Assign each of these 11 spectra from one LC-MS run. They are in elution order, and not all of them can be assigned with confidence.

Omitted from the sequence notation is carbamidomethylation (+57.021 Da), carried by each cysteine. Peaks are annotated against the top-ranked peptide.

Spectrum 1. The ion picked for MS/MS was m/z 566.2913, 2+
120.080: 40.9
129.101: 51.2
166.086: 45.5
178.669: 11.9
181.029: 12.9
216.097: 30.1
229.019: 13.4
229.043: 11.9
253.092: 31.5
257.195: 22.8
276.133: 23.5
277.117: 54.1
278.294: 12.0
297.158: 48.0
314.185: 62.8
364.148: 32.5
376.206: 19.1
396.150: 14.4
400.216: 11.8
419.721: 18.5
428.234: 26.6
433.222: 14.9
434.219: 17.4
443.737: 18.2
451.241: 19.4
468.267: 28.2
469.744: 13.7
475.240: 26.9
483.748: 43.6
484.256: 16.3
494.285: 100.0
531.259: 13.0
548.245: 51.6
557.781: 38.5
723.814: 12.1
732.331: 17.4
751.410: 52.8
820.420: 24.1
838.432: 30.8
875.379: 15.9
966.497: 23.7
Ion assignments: 166.086 y1 +F | 875.379 y7 | 257.195 b2 +KK | 751.410 b6 | 376.206 b6++ | 838.432 b7 +S | 419.721 b7++ | 966.497 b8 +Q | 483.748 b8++ | 276.133 y2-H2O | 277.117 y2-NH3 | 364.148 y3-NH3 | 820.420 b7-H2O | 475.240 b8-NH3++ | 557.781 prec-NH3++ | 216.097 internal-SQ | 396.150 internal-HEE | 120.080 imm(F)
Proposed sequence: KKHEEVSQF
Estimated confidence: favoured, 75%
Precursor neutral mass: 1130.568 Da

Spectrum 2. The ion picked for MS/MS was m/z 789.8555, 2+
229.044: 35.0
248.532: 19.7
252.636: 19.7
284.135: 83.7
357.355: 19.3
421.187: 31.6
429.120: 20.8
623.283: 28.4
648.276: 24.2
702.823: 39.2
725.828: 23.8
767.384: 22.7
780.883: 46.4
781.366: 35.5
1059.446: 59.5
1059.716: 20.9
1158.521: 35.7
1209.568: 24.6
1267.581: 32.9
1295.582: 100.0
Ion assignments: none
Proposed sequence: unknown
Precursor neutral mass: 1577.696 Da

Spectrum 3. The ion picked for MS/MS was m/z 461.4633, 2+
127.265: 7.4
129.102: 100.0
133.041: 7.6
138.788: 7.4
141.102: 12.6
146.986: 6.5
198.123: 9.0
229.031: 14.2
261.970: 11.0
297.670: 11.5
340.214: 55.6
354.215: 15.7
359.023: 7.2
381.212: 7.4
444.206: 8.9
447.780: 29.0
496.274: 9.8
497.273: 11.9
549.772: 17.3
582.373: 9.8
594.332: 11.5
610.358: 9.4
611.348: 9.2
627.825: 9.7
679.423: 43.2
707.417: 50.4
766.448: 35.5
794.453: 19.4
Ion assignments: none
Proposed sequence: unknown
Precursor neutral mass: 920.912 Da

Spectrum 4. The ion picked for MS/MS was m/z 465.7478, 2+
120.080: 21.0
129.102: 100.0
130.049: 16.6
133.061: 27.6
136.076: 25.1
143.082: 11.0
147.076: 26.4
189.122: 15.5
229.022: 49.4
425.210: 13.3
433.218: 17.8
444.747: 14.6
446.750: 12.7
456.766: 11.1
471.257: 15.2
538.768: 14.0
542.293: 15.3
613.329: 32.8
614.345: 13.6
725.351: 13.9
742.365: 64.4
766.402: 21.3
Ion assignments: 189.122 y2 +VA | 471.257 b4 | 542.293 b5 +A | 613.329 b6 +A | 742.365 b7 +E | 725.351 b7-NH3
Proposed sequence: KNEVAAEVA
Estimated confidence: probable, 95%
Formula: C39H67N11O15
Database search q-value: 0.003
Precursor neutral mass: 929.481 Da

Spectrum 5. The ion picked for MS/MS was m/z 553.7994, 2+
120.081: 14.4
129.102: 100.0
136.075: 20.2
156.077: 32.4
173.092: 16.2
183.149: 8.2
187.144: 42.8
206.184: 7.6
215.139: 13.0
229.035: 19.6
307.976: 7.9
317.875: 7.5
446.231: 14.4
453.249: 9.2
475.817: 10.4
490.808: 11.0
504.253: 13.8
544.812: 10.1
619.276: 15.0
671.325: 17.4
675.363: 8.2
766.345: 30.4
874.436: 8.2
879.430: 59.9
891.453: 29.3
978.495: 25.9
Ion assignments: 504.253 y5 | 619.276 y6 +D | 766.345 y7 +F | 879.430 y8 +L | 978.495 y9 +V | 120.081 imm(F)
Proposed sequence: KVLFDNTGRG
Estimated confidence: secure, 99%
Formula: C48H79N15O15
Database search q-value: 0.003
Precursor neutral mass: 1105.584 Da

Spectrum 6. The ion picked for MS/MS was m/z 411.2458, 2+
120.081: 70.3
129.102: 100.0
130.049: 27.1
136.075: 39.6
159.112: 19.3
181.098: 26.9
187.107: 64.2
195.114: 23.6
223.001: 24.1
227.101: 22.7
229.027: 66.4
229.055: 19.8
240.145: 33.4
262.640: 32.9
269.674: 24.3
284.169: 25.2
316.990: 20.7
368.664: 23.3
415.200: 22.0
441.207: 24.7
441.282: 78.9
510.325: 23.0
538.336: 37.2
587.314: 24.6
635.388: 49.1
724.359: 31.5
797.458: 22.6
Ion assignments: 187.107 y2 +PA | 441.282 b5 | 538.336 b6 +P | 269.674 b6++ | 635.388 b7 +P
Proposed sequence: KLGAAPPPA
Estimated confidence: favoured, 80%
Precursor neutral mass: 820.477 Da

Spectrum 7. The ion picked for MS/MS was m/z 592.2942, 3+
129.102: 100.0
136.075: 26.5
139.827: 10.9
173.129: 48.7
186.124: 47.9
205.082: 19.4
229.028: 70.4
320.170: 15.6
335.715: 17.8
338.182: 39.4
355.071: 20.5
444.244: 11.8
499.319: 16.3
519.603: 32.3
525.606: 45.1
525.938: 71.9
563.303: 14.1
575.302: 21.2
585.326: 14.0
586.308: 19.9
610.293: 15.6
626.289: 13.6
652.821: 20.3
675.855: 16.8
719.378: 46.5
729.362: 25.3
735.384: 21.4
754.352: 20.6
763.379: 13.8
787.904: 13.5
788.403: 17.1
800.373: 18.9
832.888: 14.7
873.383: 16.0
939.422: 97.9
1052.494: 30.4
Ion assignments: 205.082 y2 +DA | 575.302 y5 +KEI | 129.102 b2++ +KK | 585.326 b5 +QAE | 729.362 b12++
Proposed sequence: KKQAELDEEEKEIDA
Estimated confidence: probable, 90%
Formula: C74H123N19O31
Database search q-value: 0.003
Precursor neutral mass: 1773.861 Da

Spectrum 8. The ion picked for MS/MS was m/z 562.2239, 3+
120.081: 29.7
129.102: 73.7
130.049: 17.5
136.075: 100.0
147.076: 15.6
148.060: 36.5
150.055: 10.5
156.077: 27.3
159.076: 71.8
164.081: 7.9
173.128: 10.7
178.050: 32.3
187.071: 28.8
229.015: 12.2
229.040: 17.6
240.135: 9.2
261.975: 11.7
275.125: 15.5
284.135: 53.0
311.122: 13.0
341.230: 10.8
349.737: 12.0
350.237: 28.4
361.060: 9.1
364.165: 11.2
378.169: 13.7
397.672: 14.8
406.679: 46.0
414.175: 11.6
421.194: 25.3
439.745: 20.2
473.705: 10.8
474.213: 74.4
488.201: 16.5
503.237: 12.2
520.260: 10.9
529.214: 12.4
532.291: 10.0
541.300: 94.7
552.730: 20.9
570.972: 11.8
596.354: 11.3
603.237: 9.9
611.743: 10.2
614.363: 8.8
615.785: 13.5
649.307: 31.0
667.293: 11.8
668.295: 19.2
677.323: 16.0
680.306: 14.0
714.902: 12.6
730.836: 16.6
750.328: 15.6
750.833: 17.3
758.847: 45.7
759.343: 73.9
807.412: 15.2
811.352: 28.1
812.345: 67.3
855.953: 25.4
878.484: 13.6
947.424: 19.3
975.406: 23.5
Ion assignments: none
Proposed sequence: no peptide assigned
Precursor neutral mass: 1683.650 Da

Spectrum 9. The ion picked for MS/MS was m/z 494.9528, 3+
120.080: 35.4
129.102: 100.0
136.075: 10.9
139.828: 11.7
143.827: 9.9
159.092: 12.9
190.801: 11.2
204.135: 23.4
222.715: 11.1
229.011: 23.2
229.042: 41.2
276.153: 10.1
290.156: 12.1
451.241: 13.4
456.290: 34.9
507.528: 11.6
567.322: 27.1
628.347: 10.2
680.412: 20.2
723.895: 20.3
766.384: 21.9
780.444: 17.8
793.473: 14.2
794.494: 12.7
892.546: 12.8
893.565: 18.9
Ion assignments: none
Proposed sequence: unidentified
Precursor neutral mass: 1481.837 Da

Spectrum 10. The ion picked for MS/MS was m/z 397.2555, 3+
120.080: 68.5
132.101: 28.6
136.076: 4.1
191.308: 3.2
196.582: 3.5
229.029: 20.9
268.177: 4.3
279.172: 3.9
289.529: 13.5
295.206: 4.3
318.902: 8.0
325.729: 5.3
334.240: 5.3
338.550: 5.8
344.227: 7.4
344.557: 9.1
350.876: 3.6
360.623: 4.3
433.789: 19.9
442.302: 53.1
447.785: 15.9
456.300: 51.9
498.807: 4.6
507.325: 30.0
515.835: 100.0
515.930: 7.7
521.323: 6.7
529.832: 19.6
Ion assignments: 132.101 y1 +L | 279.172 y2 +F | 334.240 b5++ | 456.300 b7++ +PF | 529.832 b8++ +F | 268.177 b2-NH3 | 325.729 b5-NH3++ | 447.785 b7-NH3++ | 521.323 b8-NH3++ | 120.080 imm(F)
Proposed sequence: KRIIRPFFL
Estimated confidence: favoured, 75%
Precursor neutral mass: 1188.745 Da

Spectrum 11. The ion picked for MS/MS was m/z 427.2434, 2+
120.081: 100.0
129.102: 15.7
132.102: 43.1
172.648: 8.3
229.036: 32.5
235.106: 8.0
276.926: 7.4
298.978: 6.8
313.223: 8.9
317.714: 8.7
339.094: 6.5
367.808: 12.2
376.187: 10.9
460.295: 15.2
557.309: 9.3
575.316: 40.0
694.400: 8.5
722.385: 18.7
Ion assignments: 132.102 y1 +L | 313.223 b3 +KAL | 460.295 b4 +F | 575.316 b5 +D | 722.385 b6 +F | 376.187 y3-H2O | 557.309 b5-H2O | 120.081 imm(F)
Proposed sequence: KALFDFL
Estimated confidence: favoured, 80%
Precursor neutral mass: 852.472 Da

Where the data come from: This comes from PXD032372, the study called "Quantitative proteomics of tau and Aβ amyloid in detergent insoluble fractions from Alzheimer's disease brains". Sample: Homo sapiens. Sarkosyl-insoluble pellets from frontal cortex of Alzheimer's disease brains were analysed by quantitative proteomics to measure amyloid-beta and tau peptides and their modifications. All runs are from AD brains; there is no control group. Protein cleavage by Lys-N. Which instrument and fragmentation? Orbitrap Eclipse and HCD.